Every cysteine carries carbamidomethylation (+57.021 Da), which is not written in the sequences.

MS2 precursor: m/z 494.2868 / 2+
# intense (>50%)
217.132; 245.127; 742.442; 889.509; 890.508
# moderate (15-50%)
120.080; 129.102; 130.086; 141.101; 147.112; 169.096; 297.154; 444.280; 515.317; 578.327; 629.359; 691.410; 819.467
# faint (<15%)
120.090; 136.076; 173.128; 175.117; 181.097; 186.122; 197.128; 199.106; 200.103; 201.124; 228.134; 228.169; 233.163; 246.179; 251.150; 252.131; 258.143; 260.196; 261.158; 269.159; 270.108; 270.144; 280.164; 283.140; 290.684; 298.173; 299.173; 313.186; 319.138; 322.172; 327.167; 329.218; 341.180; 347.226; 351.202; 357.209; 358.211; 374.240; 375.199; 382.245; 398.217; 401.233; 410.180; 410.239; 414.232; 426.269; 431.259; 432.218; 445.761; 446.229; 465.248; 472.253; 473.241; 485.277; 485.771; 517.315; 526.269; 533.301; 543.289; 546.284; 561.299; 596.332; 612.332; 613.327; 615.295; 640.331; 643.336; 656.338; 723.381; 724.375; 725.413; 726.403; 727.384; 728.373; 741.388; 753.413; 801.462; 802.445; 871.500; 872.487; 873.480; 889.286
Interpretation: PAQIFGNLK
Confidence in the match: 99%
PTMs: none
Formula: C46H74N12O12
Calculated mass: 986.5549 Da
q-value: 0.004
Precursor neutral mass: 986.559 Da
Specificity: one end was not made by the enzyme
Fragment matches:
* 120.08 = imm(F)
* 129.10 = y1-H2O
* 130.09 = y1-NH3
* 141.10 = a2
* 147.11 = y1
* 169.10 = b2
* 260.20 = y2
* 269.16 = a3
* 297.15 = b3
* 313.19 = AQI internal
* 319.14 = FGN internal
* 357.21 = y3-NH3
* 374.24 = y3
* 382.25 = a4
* 410.24 = b4
* 414.23 = y4-NH3
* 431.26 = y4
* 445.76 = y8 2+
* 485.28 = precursor-H2O 2+
* 485.77 = precursor-NH3 2+
* 561.30 = y5-NH3
* 578.33 = y5
* 691.41 = y6
* 728.37 = b7
* 802.45 = y7-NH3
* 819.47 = y7
* 873.48 = y8-NH3
* 890.51 = y8

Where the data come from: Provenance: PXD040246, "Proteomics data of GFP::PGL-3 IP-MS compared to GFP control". The specimen is from Caenorhabditis elegans. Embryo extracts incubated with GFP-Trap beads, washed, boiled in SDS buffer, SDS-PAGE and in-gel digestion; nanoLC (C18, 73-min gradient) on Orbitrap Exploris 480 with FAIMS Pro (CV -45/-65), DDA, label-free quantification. The sample: material: embryos; treatment: heat stress (26 °C); extract: GFP-Trap immunoprecipitation. Digest: trypsin. Precursors were fragmented using HCD; instrument: Orbitrap Exploris 480.